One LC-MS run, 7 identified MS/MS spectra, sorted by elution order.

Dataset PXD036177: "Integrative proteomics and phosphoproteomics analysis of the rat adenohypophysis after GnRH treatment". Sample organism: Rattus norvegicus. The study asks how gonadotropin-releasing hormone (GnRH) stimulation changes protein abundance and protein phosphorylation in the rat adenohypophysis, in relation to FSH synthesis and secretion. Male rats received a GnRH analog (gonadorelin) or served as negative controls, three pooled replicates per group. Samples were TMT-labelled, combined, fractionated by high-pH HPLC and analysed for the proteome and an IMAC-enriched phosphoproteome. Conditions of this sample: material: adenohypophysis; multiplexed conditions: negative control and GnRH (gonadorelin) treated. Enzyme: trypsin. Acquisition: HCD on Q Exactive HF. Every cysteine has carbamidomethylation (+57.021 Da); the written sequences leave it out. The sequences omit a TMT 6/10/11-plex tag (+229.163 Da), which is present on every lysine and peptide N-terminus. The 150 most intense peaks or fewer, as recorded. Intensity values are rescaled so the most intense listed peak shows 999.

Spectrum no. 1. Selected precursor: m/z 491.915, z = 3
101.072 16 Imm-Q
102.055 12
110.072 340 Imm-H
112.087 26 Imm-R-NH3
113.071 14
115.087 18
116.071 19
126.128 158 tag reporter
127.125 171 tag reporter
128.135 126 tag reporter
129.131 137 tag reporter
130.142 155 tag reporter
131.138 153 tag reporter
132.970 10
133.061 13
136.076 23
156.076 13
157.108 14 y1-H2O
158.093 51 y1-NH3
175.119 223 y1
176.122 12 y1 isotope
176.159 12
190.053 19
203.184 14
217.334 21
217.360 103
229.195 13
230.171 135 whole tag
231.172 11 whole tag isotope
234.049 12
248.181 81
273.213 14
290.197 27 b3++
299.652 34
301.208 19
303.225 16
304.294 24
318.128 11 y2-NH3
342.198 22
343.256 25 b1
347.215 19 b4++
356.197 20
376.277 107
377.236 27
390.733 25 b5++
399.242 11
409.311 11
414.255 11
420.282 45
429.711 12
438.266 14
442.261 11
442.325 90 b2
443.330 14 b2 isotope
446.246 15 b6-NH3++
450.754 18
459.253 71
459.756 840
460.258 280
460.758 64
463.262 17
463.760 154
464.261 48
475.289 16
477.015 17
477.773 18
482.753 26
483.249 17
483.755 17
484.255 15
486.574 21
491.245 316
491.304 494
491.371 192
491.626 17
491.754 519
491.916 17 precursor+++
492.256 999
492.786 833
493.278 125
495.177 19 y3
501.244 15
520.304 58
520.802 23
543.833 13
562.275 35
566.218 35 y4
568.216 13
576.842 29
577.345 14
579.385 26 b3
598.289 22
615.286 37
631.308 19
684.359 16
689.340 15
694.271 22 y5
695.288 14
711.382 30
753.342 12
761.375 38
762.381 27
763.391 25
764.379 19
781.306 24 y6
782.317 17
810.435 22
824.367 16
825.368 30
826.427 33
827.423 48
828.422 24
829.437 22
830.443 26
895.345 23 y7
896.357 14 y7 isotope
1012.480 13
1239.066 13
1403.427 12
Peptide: LVHNSQACCR
Confidence: confident
Modified residues: only the fixed ones
Cleavages seen: 8 of 9
Order not shown by the fragments: none

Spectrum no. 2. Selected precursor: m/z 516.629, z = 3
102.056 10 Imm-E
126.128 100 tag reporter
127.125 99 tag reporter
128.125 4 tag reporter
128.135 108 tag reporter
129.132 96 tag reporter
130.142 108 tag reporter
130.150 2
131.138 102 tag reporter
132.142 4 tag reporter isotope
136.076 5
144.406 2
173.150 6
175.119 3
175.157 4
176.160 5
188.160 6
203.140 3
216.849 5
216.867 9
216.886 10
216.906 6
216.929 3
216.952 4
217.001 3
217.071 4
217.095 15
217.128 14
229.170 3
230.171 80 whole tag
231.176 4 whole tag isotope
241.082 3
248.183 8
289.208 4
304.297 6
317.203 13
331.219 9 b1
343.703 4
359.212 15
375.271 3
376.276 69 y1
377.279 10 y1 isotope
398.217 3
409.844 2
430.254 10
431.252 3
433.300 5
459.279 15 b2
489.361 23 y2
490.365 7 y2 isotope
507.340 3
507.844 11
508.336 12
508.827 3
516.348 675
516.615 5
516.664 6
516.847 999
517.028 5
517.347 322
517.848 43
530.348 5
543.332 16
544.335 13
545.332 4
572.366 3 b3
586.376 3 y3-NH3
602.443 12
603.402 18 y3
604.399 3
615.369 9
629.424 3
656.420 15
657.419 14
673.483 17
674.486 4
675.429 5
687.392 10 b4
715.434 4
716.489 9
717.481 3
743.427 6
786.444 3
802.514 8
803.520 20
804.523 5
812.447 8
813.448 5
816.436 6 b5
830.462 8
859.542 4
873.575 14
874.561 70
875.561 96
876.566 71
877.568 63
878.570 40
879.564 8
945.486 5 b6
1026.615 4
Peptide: TQLDEENLK
Confidence: confident
Modified residues: only the fixed ones
Cleavages seen: 8 of 8
Order not shown by the fragments: none

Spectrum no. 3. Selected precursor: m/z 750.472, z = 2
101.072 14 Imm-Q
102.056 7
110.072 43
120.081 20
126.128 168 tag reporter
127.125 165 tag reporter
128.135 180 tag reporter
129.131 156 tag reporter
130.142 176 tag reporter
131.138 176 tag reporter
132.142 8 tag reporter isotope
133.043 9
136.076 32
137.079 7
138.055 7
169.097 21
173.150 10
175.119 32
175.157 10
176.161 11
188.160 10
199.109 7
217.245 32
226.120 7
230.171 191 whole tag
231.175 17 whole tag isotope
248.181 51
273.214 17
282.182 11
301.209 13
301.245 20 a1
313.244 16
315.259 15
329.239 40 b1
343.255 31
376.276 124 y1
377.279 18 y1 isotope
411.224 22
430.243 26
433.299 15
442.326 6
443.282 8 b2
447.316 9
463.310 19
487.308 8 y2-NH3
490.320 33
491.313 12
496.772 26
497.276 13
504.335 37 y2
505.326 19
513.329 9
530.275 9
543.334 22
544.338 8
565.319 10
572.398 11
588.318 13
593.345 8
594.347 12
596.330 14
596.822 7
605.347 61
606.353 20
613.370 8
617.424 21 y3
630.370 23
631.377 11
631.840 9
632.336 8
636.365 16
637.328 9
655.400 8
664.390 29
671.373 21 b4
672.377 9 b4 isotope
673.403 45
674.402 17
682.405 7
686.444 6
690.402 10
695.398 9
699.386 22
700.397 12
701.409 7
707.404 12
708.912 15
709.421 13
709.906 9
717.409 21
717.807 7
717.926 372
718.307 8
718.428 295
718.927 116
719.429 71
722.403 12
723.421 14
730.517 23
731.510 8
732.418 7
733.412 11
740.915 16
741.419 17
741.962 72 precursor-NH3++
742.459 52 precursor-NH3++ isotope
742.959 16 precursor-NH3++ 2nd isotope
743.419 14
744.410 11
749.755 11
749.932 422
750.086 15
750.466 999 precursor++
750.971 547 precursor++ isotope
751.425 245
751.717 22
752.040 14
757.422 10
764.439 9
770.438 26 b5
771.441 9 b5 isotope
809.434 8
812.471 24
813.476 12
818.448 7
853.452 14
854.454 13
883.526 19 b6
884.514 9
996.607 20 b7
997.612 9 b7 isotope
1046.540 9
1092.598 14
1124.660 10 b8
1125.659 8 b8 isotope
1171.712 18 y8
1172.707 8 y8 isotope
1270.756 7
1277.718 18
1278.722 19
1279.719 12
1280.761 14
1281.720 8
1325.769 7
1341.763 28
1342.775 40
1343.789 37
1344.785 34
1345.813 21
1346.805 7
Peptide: VNNNVLIQK
Confidence: confident
Modified residues: only the fixed ones
Cleavages seen: 7 of 8
Order not shown by the fragments: none

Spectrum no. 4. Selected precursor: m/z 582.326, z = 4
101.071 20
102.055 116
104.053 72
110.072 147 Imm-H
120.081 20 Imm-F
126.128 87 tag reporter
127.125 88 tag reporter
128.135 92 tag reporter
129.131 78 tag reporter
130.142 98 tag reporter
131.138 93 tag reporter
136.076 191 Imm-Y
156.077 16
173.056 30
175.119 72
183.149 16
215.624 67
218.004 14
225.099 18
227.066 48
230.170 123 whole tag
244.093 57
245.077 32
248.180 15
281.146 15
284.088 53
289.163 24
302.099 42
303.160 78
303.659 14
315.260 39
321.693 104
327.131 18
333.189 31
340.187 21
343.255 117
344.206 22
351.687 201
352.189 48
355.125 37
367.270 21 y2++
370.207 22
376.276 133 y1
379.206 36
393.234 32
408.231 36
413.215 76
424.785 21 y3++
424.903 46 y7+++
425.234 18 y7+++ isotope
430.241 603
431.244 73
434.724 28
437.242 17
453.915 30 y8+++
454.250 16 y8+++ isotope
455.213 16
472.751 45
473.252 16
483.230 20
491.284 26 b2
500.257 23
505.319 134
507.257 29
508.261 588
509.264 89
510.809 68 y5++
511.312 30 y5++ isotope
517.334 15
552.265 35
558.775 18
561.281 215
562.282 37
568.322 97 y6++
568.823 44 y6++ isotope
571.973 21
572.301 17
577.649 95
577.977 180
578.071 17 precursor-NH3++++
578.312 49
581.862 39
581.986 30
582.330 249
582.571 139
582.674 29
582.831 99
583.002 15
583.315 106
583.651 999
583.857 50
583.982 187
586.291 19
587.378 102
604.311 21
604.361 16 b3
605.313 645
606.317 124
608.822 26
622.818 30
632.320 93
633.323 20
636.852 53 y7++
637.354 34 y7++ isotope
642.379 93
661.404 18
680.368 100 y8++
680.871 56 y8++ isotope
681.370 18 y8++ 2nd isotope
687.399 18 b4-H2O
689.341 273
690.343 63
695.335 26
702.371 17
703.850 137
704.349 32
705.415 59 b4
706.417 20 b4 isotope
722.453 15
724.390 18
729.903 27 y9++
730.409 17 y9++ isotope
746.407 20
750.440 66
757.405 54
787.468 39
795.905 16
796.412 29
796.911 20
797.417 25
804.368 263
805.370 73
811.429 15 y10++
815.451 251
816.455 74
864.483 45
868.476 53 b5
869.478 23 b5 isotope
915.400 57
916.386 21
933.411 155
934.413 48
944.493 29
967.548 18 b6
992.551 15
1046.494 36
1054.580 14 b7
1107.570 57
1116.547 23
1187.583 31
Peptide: FNLTYVSHDGDDKK
Confidence: confident
Modified residues: only the fixed ones
Cleavages seen: 11 of 13
Order not shown by the fragments: F1-N2, G10-D11

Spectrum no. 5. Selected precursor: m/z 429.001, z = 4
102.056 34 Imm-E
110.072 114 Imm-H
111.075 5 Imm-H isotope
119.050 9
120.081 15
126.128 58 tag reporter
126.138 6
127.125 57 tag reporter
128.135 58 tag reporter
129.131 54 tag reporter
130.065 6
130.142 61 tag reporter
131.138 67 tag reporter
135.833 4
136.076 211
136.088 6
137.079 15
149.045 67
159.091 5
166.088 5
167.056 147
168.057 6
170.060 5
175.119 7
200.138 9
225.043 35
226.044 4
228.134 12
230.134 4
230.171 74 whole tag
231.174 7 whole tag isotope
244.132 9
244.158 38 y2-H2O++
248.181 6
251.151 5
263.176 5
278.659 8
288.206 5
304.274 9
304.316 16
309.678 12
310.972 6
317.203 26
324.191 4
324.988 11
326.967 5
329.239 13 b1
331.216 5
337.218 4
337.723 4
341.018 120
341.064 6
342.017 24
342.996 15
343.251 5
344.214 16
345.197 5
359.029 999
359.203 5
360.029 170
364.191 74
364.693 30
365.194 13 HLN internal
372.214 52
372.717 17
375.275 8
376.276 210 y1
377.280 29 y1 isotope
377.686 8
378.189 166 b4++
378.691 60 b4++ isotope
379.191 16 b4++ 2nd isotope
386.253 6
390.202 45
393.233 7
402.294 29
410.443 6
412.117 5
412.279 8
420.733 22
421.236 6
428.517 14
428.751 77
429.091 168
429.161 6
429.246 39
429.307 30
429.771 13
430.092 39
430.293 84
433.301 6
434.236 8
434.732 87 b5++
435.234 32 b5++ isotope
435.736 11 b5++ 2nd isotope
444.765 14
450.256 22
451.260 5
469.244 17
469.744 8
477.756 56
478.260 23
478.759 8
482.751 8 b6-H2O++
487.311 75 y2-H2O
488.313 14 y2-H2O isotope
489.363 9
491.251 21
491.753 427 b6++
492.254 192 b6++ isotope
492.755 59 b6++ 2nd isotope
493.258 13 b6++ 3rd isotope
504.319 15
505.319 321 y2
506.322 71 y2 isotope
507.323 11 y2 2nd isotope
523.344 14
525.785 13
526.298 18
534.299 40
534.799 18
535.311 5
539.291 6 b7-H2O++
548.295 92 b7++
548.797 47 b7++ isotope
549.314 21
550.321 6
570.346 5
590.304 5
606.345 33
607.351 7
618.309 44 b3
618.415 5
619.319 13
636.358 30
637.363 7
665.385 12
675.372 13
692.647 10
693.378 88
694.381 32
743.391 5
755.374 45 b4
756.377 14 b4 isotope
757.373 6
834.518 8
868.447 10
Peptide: VCEHLNLLEK
Confidence: confident
Modified residues: only the fixed ones
Cleavages seen: 8 of 9
Order not shown by the fragments: C2-E3

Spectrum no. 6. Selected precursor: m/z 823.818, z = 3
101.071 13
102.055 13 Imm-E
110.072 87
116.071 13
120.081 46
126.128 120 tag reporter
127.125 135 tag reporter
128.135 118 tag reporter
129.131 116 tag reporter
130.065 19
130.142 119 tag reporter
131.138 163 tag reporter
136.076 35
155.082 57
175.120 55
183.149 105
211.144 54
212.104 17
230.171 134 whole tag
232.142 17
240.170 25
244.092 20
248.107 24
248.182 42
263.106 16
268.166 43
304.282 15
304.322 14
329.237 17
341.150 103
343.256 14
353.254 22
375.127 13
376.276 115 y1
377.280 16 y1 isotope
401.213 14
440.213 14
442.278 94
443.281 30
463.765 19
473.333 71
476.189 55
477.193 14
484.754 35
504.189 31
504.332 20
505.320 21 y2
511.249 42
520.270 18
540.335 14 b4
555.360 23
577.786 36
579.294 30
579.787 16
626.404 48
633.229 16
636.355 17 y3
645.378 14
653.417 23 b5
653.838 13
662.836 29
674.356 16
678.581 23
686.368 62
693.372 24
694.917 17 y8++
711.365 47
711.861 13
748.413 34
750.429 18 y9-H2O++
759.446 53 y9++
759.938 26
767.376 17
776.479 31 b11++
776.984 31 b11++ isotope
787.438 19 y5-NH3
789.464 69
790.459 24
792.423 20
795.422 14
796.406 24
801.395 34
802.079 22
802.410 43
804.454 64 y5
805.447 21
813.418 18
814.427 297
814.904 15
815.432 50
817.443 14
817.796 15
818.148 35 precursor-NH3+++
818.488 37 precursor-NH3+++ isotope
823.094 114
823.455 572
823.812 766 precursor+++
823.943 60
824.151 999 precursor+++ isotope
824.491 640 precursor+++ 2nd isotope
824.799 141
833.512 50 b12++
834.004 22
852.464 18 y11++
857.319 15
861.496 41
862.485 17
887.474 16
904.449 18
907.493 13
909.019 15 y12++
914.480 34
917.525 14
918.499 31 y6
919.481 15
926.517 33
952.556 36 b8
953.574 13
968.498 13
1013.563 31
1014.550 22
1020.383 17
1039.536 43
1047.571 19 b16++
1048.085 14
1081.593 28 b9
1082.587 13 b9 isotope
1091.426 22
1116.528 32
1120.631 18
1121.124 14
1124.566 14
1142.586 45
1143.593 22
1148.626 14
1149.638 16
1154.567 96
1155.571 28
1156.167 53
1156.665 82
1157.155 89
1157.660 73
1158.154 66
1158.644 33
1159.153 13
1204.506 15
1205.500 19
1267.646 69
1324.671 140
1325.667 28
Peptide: GGPVILADEIKNPAMEK
Confidence: confident
Modified residues: only the fixed ones
Cleavages seen: 10 of 16
Order not shown by the fragments: G1-V4, A7-D8, I10-K11, P13-A14

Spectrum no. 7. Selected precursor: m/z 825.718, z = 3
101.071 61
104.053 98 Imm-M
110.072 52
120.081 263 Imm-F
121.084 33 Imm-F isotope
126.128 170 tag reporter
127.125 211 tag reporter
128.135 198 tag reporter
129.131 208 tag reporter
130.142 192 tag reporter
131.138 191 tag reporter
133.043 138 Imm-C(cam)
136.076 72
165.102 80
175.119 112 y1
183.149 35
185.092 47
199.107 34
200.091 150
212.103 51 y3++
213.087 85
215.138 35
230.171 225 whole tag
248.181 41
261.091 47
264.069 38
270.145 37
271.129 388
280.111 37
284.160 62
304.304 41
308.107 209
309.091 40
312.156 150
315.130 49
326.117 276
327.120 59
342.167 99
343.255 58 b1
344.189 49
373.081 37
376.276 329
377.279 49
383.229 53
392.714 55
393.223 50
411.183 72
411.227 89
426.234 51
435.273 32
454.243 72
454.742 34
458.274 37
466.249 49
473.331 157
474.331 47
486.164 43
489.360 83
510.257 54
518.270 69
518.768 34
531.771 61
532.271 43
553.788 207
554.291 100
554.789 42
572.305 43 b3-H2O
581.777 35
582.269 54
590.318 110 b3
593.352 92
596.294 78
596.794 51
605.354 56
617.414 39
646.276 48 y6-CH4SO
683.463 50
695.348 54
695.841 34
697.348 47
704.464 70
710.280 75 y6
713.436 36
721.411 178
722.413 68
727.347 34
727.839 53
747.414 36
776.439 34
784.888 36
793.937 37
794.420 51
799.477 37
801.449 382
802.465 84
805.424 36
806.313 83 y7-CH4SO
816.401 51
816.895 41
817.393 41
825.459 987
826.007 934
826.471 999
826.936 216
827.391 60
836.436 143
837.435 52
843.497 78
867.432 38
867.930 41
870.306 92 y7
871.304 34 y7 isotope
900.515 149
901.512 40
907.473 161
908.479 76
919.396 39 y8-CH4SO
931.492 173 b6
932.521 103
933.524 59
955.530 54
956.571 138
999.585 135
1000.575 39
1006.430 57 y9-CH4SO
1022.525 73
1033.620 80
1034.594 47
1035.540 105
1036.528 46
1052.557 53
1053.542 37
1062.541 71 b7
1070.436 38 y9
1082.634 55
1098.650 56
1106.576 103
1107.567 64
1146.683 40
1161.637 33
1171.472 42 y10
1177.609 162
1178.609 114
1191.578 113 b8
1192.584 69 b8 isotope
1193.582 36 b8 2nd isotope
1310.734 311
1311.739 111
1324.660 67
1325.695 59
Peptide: ICSPPFMELTSLCGDDTM(ox)R
Confidence: probable
Modified residues: oxidation on M18
Cleavages seen: 11 of 18
Order not shown by the fragments: C2-S3, P4-F6, S11-L12, G14-D16, T17-M18